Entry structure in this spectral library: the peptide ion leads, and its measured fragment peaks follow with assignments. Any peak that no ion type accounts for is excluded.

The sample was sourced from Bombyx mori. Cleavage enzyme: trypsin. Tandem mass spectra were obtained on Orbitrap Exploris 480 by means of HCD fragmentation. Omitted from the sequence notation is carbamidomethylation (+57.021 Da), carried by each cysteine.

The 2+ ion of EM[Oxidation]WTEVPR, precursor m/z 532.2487
112.087 / 16 (immonium R-NH3)
158.093 / 22 (y1-NH3)
159.092 / 36 (immonium W)
175.120 / 100 (y1)
213.087 / 15 (b2-CH4SO)
255.145 / 12 (y2-NH3)
259.074 / 14 (b2-H2O)
272.172 / 25 (y2)
277.085 / 11 (b2)
371.240 / 20 (y3)
463.161 / 15 (b3)
500.285 / 21 (y4)
601.332 / 46 (y5)
787.412 / 64 (y6)
Probability: 0.99